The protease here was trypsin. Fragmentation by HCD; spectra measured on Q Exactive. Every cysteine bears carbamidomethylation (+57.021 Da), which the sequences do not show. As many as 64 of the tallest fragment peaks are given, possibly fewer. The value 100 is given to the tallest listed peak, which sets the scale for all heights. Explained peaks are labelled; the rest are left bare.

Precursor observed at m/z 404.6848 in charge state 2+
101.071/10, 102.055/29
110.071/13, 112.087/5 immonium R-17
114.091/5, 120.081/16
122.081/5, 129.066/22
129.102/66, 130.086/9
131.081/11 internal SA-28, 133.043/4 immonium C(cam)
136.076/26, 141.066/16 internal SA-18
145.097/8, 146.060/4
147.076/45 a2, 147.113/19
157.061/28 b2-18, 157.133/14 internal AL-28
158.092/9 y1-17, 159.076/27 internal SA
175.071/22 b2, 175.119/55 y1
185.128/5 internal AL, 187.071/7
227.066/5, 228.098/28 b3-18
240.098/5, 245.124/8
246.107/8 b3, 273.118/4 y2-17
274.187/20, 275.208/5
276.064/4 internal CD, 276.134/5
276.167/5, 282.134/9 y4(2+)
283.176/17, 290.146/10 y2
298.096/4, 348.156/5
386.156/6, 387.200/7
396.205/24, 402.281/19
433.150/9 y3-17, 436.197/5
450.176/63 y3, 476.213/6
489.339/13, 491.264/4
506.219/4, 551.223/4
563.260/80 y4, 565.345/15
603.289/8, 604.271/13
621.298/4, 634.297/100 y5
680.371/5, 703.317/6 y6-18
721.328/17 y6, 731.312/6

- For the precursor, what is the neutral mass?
  Evaluating 2 × (m/z − 1.00728) gives 807.355 Da.

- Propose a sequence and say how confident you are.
  SSALCDR, confident, 99%

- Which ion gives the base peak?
  The peak at m/z 634.297 is y5: the last 5 residues (ALCDR), charge 1+.